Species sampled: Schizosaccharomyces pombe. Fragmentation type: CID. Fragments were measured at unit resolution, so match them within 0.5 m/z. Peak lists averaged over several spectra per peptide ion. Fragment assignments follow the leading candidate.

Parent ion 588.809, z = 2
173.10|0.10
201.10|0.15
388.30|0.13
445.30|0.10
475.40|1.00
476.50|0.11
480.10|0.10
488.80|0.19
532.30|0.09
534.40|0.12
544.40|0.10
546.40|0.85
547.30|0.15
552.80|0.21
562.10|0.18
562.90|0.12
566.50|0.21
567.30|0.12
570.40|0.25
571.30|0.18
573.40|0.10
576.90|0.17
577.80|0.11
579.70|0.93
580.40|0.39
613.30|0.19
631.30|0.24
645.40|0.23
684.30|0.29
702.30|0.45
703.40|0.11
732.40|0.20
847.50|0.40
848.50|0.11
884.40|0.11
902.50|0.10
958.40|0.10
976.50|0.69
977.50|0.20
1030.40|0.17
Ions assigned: 388.30 is y3+ +LQK, 475.40 is y4+ +S, 546.40 is y5+ +A, 645.40 is y6+ +V, 732.40 is y7+ +S, 847.50 is y8+ +D, 976.50 is y9+ +E, 488.80 is y9++, 201.10 is b2+ +SL, 445.30 is b4+ +ED, 532.30 is b5+ +S, 631.30 is b6+ +V, 702.30 is b7+ +A, 902.50 is b9+ +SL, 1030.40 is b10+ +Q, 613.30 is b6-H2O+, 684.30 is b7-H2O+, 884.40 is b9-H2O+, 173.10 is a2+, 579.70 is precursor-H2O++, 476.50 is y4+ isotope, 547.30 is y5+ isotope, 703.40 is b7+ isotope, 848.50 is y8+ isotope, 977.50 is y9+ isotope
Putative peptide: SLEDSVASLQK (99%)
Modifications: none
Calculated monoisotopic mass: 1175.6034 Da
Intensity explained: 75%
Cleavages seen: 9 of 10
Residues the ladder does not order: S1-L2